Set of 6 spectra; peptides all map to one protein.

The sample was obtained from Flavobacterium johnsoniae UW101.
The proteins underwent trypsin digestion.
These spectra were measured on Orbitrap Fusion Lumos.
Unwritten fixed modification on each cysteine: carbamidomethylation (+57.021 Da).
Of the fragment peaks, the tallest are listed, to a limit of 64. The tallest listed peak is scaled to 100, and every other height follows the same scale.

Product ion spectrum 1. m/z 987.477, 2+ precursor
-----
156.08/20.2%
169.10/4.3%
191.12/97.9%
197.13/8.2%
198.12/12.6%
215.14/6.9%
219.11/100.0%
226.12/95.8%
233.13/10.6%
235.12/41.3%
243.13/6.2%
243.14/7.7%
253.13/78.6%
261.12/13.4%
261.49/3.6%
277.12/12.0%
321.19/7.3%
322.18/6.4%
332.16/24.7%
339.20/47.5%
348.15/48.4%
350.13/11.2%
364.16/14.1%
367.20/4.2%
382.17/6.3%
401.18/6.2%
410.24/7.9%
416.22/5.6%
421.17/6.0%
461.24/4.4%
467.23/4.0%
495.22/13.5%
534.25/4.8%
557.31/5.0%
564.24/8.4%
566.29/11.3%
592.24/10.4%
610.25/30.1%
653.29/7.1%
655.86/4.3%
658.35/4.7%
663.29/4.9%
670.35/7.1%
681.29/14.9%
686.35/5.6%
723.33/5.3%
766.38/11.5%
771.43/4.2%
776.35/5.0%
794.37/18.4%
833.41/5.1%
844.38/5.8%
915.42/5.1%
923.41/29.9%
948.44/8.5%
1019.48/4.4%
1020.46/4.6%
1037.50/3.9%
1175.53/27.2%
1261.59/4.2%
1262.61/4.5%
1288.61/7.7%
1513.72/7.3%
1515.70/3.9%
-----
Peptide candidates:
  AFELPQLPYAYDALEPH	0.99
Peaks accounted for: 156.08 -> y1, 191.12 -> a2, 198.12 -> internal PQ-CO, 215.14 -> internal EL-CO, 219.11 -> b2, 226.12 -> internal PQ, 233.13 -> internal PY-CO, 235.12 -> y2-H2O, 243.13 -> internal EL, 253.13 -> y2, 261.12 -> internal PY, 277.12 -> internal FE, 332.16 -> internal PYA, 339.20 -> internal LPQ, 348.15 -> b3, 350.13 -> internal AYD, 364.16 -> y3-H2O, 382.17 -> y3, 421.17 -> internal AYDA, 461.24 -> b4, 495.22 -> internal PYAY, 566.29 -> y5, 610.25 -> internal PYAYD, 658.35 -> a6, 670.35 -> internal PQLPYA, 681.29 -> internal PYAYDA, 686.35 -> b6, 844.38 -> y7, 915.42 -> y8, 1175.53 -> y10, 1288.61 -> y11, 1513.72 -> y13

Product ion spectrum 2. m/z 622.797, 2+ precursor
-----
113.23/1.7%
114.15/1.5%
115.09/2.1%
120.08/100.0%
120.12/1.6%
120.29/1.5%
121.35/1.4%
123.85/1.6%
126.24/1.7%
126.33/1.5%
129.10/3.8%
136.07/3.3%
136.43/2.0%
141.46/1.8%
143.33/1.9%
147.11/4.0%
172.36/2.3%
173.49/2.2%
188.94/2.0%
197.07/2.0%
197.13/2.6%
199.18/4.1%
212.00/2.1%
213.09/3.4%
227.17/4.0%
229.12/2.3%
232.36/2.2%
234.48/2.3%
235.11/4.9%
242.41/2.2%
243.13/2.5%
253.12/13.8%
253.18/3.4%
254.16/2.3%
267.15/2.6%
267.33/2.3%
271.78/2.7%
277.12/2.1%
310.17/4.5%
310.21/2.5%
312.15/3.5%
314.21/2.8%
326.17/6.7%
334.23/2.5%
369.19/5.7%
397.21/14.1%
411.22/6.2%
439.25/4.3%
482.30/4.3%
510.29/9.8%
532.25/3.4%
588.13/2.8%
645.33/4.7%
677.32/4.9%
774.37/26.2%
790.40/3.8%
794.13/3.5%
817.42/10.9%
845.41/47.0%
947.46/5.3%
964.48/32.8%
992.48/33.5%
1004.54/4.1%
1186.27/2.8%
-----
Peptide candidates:
  RPDYIEAFFS	0.99
Peaks accounted for: 120.08 -> Imm-F, 136.07 -> Imm-Y, 213.09 -> internal PD, 235.11 -> y2-H2O, 243.13 -> internal IE, 253.12 -> y2, 254.16 -> b2, 369.19 -> b3, 532.25 -> b4, 645.33 -> b5, 774.37 -> b6, 817.42 -> a7, 845.41 -> b7, 964.48 -> a8, 992.48 -> b8

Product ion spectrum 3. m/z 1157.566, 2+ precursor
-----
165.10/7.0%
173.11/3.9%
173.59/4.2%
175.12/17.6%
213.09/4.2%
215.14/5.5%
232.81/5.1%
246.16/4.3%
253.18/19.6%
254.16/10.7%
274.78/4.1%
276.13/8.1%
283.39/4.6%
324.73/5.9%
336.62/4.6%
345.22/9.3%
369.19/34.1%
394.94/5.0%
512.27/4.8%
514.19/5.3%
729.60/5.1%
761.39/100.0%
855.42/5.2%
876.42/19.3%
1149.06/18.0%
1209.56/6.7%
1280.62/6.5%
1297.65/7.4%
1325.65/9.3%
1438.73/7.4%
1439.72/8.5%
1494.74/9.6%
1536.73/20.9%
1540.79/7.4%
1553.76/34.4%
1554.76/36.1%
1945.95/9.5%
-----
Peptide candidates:
  RPDYIEAFFSVIN(deam)WTEVAR	0.99
Peaks accounted for: 175.12 -> y1, 213.09 -> internal PD, 254.16 -> b2, 345.22 -> y3, 369.19 -> b3, 761.39 -> y6, 876.42 -> y7, 1149.06 -> p-NH3++, 1209.56 -> b10-NH3, 1297.65 -> a11, 1325.65 -> b11, 1438.73 -> b12, 1439.72 -> b12 iso1, 1536.73 -> b13-NH3, 1553.76 -> b13, 1554.76 -> b13 iso1, 1945.95 -> y16

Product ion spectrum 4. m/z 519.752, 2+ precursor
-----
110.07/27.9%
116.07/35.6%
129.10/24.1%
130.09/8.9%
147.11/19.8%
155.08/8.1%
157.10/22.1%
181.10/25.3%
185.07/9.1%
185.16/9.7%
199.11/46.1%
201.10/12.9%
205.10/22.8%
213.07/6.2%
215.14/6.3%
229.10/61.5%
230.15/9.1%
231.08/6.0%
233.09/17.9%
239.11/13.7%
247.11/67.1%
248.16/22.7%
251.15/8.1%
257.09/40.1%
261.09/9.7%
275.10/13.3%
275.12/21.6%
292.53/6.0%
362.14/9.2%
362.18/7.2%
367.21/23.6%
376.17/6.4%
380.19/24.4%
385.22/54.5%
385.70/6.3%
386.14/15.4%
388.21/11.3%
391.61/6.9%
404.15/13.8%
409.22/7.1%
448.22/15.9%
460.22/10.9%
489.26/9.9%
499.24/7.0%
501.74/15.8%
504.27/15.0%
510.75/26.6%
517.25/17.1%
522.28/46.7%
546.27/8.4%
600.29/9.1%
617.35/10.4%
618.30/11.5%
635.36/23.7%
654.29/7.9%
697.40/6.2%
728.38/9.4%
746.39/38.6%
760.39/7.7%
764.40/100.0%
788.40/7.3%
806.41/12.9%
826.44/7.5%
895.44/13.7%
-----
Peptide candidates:
  (ac)-TMEIHHTK	0.90
Peaks accounted for: 110.07 -> Imm-H, 116.07 -> a1, 129.10 -> y1-H2O, 130.09 -> y1-NH3, 147.11 -> y1, 230.15 -> y2-H2O, 233.09 -> internal ME-CO, 239.11 -> internal HT, 247.11 -> a2, 248.16 -> y2, 251.15 -> internal IH, 257.09 -> b2-H2O, 261.09 -> internal ME, 275.10 -> b2, 275.12 -> internal HH, 362.18 -> internal EIH-H2O, 367.21 -> y3-H2O, 376.17 -> internal HHT, 380.19 -> internal EIH, 385.22 -> y3, 386.14 -> b3-H2O, 388.21 -> internal IHH, 404.15 -> b3, 448.22 -> y7++, 489.26 -> internal IHHT, 504.27 -> y4-H2O, 510.75 -> p-H2O++, 517.25 -> internal EIHH, 522.28 -> y4, 617.35 -> y5-H2O, 635.36 -> y5, 654.29 -> b5, 746.39 -> y6-H2O, 764.40 -> y6, 895.44 -> y7

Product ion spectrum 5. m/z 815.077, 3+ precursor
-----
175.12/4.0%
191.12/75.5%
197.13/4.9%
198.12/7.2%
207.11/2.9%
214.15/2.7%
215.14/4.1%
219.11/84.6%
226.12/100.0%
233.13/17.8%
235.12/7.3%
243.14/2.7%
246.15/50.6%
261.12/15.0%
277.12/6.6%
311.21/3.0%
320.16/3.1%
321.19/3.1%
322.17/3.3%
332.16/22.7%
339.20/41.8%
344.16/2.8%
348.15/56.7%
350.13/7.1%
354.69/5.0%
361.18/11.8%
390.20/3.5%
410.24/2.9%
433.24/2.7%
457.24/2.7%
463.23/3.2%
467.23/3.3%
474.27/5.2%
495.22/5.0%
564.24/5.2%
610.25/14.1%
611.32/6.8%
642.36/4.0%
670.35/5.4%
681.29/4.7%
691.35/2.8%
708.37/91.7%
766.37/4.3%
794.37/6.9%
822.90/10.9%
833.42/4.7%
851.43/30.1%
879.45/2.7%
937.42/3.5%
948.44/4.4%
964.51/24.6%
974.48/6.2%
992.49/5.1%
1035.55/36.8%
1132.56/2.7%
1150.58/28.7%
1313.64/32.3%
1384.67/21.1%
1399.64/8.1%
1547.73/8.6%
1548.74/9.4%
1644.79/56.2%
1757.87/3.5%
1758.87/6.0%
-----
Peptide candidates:
  AFELPQLPYAYDALE(me)PHIDAR	0.90
Peaks accounted for: 175.12 -> y1, 191.12 -> a2, 198.12 -> internal PQ-CO, 219.11 -> b2, 226.12 -> internal PQ, 233.13 -> internal PY-CO, 235.12 -> internal PH, 246.15 -> y2, 261.12 -> internal PY, 277.12 -> internal FE, 320.16 -> a3, 332.16 -> internal PYA, 339.20 -> internal LPQ, 344.16 -> y3-NH3, 348.15 -> b3, 350.13 -> internal AYD, 354.69 -> y6++, 361.18 -> y3, 390.20 -> internal FEL, 457.24 -> y4-NH3, 463.23 -> internal PHID, 474.27 -> y4, 495.22 -> internal PYAY, 610.25 -> internal PYAYD, 611.32 -> y5, 670.35 -> internal PQLPYA, 681.29 -> internal PYAYDA, 691.35 -> y6-NH3, 708.37 -> y6, 822.90 -> y14++, 833.42 -> y7-H2O, 851.43 -> y7, 879.45 -> y15++, 964.51 -> y8, 1035.55 -> y9, 1132.56 -> y10-H2O, 1150.58 -> y10, 1313.64 -> y11, 1384.67 -> y12, 1547.73 -> y13, 1548.74 -> y13 iso1, 1644.79 -> y14, 1757.87 -> y15, 1758.87 -> y15 iso1

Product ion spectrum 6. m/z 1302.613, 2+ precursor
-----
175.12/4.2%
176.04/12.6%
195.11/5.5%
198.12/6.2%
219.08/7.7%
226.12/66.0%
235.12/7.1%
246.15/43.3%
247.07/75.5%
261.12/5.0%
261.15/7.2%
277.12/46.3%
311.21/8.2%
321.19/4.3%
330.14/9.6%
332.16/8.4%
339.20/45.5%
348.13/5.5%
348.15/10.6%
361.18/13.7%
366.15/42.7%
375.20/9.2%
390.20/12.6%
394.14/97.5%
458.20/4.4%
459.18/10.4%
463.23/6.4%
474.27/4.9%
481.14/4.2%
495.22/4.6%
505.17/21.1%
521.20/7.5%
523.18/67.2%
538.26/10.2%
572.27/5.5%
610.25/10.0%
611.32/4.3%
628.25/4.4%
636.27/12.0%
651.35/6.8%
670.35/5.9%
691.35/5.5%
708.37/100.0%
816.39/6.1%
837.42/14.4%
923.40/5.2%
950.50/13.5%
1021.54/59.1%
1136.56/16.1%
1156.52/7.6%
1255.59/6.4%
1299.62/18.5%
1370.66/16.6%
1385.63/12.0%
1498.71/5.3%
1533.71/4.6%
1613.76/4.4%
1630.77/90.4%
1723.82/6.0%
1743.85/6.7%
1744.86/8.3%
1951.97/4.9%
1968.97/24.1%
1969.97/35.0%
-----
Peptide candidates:
  (fo)-M(ox)AFELPQLPYAYDALEPHIDAR	0.90
Peaks accounted for: 175.12 -> y1, 176.04 -> b1, 198.12 -> internal PQ-CO, 219.08 -> a2, 226.12 -> internal PQ, 235.12 -> internal PH, 246.15 -> y2, 247.07 -> b2, 261.12 -> internal PY, 277.12 -> internal FE, 330.14 -> b3-CH4SO, 332.16 -> internal PYA, 339.20 -> internal LPQ, 348.15 -> internal AFE, 361.18 -> y3, 366.15 -> a3, 390.20 -> internal FEL, 394.14 -> b3, 459.18 -> b4-CH4SO, 463.23 -> internal PHID, 474.27 -> y4, 495.22 -> internal PYAY, 505.17 -> b4-H2O, 523.18 -> b4, 610.25 -> internal PYAYD, 611.32 -> y5, 636.27 -> b5, 670.35 -> internal PQLPYA, 691.35 -> y6-NH3, 708.37 -> y6, 837.42 -> y7, 950.50 -> y8, 1021.54 -> y9, 1136.56 -> y10, 1299.62 -> y11, 1370.66 -> y12, 1533.71 -> y13, 1613.76 -> y14-NH3, 1630.77 -> y14, 1743.85 -> y15, 1744.86 -> y15 iso1, 1968.97 -> y17, 1969.97 -> y17 iso1

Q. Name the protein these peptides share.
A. Superoxide dismutase (Fjoh_1129, A5FKV6).

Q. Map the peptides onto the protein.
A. MAFELPQLPYAYDALEPHIDAR (1-22), AFELPQLPYAYDALEPH (2-18), AFELPQLPYAYDALEPHIDAR (2-22), TMEIHHTK (23-30), RPDYIEAFFS (179-188), RPDYIEAFFSVINWTEVAR (179-197).

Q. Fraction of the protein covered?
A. The protein has 203 residues and they cover 49 of them (24%).